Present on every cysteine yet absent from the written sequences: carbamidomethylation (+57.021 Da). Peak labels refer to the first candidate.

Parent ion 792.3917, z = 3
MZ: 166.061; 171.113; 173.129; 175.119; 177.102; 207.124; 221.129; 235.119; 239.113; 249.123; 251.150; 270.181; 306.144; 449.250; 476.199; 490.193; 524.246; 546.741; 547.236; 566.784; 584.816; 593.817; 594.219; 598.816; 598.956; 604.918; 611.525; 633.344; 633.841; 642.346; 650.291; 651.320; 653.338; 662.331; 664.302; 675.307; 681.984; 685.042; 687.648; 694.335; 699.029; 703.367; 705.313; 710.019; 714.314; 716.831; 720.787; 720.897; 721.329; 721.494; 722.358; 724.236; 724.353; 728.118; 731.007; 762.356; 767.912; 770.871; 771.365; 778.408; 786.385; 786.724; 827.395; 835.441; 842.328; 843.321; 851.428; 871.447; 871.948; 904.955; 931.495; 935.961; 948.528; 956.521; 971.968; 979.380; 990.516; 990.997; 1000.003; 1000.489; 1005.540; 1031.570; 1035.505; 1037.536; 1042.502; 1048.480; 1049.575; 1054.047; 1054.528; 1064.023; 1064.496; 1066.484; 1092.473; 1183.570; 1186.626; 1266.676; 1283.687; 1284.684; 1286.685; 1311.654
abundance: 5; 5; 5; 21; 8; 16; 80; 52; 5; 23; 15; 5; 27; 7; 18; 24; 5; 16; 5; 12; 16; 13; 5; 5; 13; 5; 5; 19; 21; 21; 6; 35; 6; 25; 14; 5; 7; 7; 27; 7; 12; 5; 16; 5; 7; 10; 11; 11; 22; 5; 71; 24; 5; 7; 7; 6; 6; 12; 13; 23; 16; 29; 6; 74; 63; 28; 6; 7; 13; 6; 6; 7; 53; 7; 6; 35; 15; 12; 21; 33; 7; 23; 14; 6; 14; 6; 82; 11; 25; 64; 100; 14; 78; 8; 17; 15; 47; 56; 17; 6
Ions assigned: 175.119 y1, 651.320 y6, 722.358 y7, 835.441 y8, 948.528 y9, 1049.575 y10, 1186.626 y11, 593.817 y11²⁺, 1283.687 y12, 642.346 y12²⁺, 871.447 y16²⁺, 935.961 y17²⁺, 705.313 b8, 842.328 b9, 979.380 b10, 490.193 b10²⁺, 1092.473 b11, 546.741 b11²⁺, 714.314 b14²⁺, 770.871 b15²⁺, 827.395 b16²⁺, 931.495 y9-NH3, 1031.570 y10-H2O, 584.816 y11-H2O²⁺, 1266.676 y12-NH3, 633.344 y12-H2O²⁺, 633.841 y12-NH3²⁺, 786.385 p-H2O³⁺, 786.724 p-NH3³⁺, 207.124 int(PH-CO), 235.119 int(PH), 239.113 int(HT), 251.150 int(HL), 306.144 int(AFS), 449.250 int(LPHT), 871.948 y16²⁺ iso1, 1284.684 y12 iso1
Best hit: AFGASAEADHLPHTLLAGNAFSR with a sodium ion in place of a proton (+21.982 Da) (unlocalised) [90%]
Precursor neutral mass: 2374.153 Da

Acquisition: Digestion enzyme: trypsin. Run on Q Exactive HF, fragmented with HCD.